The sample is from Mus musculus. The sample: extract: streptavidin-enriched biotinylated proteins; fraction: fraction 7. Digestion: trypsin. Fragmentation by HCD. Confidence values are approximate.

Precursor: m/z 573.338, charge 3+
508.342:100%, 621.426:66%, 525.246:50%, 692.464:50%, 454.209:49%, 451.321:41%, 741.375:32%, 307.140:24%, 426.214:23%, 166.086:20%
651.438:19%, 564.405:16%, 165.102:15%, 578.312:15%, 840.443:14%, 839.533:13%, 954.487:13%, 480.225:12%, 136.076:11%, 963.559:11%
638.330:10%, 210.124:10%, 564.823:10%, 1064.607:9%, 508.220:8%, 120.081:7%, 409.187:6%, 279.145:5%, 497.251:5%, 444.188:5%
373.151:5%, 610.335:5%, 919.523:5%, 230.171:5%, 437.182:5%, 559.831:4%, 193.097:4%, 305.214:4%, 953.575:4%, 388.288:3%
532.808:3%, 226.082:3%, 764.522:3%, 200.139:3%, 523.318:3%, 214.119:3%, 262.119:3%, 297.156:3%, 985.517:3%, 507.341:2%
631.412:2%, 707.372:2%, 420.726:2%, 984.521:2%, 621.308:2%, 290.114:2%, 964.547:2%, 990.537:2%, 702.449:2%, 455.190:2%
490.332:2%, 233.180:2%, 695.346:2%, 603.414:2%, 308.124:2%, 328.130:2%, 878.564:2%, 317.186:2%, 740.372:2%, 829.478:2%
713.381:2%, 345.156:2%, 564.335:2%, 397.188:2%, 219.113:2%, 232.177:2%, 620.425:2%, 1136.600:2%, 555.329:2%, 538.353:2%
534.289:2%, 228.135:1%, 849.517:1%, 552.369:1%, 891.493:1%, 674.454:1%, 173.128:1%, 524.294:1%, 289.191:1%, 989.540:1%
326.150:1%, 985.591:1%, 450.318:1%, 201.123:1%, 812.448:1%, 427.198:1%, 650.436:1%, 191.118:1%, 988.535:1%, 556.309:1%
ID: (+304.21)-SADYVNLSLK(+304.21)
Confidence in the match: 99%
Theoretical neutral mass: 1716.9907 Da
Bond coverage: 7 of 9
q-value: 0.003
Matched peaks: 136.076 (Imm-Y), 305.214 (tag ion), 451.321 (y1), 564.405 (y2), 578.312 (b3), 651.438 (y3), 713.381 (a4), 741.375 (b4), 764.522 (y4), 812.448 (a5), 840.443 (b5), 878.564 (y5), 954.487 (b6), 1136.600 (b8-H2O)